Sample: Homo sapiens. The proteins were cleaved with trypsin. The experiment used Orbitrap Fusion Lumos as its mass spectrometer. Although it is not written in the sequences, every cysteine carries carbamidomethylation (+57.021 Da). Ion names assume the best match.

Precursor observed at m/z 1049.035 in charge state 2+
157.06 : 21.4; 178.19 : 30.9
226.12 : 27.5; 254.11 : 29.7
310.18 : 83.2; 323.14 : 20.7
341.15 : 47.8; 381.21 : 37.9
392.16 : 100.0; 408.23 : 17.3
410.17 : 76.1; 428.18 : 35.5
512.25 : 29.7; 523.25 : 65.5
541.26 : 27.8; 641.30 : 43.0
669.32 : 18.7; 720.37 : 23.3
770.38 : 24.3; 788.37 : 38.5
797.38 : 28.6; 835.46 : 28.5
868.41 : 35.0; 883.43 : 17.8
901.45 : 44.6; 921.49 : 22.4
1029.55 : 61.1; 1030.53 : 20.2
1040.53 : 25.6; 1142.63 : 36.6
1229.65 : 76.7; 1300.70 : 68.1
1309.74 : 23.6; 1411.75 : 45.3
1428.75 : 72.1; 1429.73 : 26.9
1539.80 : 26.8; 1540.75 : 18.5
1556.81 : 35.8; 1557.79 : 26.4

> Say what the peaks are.
a3 226.12 | b3 254.11 | y2 310.18 | b4-18 323.14 | b4 341.15 | y3 381.21 | b5-18 410.17 | b5 428.18 | y4 512.25 | b6-18 523.25 | b6 541.26 | y5 641.30 | b7 669.32 | b14-17^2 720.37 | y6 788.37 | b8 797.38 | y14^2 835.46 | b9 868.41 | y7-18 883.43 | y7 901.45 | y8 1029.55 | prec-17^2 1040.53 | y9 1142.63 | y10 1229.65 | y11 1300.70 | y12-17 1411.75 | y12 1428.75 | y13-17 1539.80 | y13 1556.81

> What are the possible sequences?
(pyro)-QAASSLQQASLKLFEMAYK 99%